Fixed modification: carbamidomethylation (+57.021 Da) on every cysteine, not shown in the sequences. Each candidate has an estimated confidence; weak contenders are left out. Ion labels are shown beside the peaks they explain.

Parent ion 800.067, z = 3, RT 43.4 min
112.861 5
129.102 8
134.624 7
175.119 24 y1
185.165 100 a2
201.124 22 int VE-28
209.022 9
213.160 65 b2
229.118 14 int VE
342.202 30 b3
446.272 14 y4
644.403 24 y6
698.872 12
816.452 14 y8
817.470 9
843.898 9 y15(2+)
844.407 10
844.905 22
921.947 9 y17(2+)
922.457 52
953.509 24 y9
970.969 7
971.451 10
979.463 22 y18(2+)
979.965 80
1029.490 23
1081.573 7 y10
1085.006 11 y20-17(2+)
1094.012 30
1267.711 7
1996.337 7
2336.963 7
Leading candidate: IVEVN(deam)GVCMEGKQHGDVVSAIR
Confidence: almost certain
Formula: C100H168N30O34S2
Monoisotopic mass: 2397.1781 Da
Matched intensity: 56%
Bonds covered: 11 of 21
From protein: Na(+)/H(+) exchange regulatory cofactor NHE-RF1 (NHERF1, O14745)
Species: Homo sapiens
Observed mass: 2397.179 Da

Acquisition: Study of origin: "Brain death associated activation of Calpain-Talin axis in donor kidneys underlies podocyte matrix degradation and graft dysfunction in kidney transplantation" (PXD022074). Material from Homo sapiens was analysed. Experimental condition: run type: fraction series; material: kidney cortex biopsy, pooled; fraction: gel slice 14. The proteins underwent trypsin digestion. The instrument in this experiment was Q Exactive HF.